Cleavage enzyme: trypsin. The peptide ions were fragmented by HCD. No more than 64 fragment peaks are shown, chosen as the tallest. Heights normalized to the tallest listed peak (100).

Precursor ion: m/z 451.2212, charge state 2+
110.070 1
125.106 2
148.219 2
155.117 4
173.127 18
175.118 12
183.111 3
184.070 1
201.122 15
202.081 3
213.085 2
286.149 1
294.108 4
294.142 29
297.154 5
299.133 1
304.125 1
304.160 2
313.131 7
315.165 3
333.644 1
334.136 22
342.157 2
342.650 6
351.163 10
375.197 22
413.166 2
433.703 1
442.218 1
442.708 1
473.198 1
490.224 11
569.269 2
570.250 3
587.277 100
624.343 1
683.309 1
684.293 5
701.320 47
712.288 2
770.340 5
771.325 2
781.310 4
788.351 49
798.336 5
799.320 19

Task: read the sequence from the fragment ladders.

From precursor m/z 451.2212 and charge 2+, the neutral mass comes to 900.428 Da.

Reading the y ions from the C-terminus, with water plus a proton (19.018) as the start:
y1 175.118: +156.100 = R
y2 304.160: +129.042 = E
y3 375.197: +71.037 = A
y4 490.224: +115.027 = D
y5 587.277: +97.053 = P
y6 701.320: +114.043 = N
y7 788.351: +87.031 = S
Delta mass, final y ion to intact peptide (MH+): 113.08 = L/I

From the N-terminus, the b series, with one proton (1.007) as its origin:
b2 201.122: +200.115 = a gap that fits L/I + S, or T + V (order open)
b3 315.165: +114.043 = N

It matches LSNPDAER, which is 900.430 Da by calculation. Note that the steps do not separate L from I.

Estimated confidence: very high, 99%
Ion assignments: y5 587.28; y7 788.35; y6 701.32; y5++ 294.14; y3 375.20; a2 173.13; b2 201.12; y1 175.12; y4 490.22; y6++ 351.16; y6-NH3++ 342.65; b3-H2O 297.15; y6-NH3 684.29; y7-H2O 770.34; int SN 202.08; y5-NH3 570.25; b2-H2O 183.11; b3 315.17; y6-H2O++ 342.16; y7-NH3 771.33; y5-H2O 569.27; y2 304.16; int PDAE 413.17; int PD 213.09; precursor-NH3++ 442.71; int SNP 299.13; y6-H2O 683.31; int SN-H2O 184.07; precursor-H2O++ 442.22; y4-NH3 473.20; y2-H2O 286.15